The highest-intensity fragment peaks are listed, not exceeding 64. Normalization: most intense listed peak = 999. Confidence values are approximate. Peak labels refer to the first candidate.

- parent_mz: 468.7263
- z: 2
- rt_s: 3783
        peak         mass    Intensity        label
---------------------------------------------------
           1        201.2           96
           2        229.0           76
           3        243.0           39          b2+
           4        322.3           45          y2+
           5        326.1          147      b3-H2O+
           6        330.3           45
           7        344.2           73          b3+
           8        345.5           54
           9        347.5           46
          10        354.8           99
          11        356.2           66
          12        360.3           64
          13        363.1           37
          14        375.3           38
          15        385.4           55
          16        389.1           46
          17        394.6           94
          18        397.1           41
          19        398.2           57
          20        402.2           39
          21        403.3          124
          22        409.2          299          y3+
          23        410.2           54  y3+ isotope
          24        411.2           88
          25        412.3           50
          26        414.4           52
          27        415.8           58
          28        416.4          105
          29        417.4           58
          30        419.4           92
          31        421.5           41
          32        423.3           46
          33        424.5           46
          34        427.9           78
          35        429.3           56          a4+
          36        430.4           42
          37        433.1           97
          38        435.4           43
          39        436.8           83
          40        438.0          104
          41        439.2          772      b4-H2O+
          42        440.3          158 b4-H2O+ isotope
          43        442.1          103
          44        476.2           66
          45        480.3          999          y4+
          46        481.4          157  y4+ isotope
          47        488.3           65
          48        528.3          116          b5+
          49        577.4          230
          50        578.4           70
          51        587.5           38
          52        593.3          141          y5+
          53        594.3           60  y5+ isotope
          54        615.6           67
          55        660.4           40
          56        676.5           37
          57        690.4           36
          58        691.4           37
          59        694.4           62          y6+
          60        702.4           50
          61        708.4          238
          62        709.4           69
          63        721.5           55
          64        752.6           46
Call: (ac)-AETIASM(ox)R
Probability correct: 99%
Calculated monoisotopic mass: 935.4382 Da | Precursor mass error: -0.2 ppm | Bonds covered: 5 of 7 | Observed mass: 935.438 Da

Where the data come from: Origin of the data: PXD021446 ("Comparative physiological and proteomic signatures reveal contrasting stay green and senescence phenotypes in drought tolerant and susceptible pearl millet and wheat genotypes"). The study covers Triticum aestivum and [Pennisetum] glaucum subsp. monodii. Experimental condition: extract: total protein, SDS-PAGE pre-fractionated, in-gel tryptic digest. Proteolytic enzyme: trypsin. Instrument: LTQ Orbitrap Elite, CID. Fragment m/z values are accurate only to about 0.5.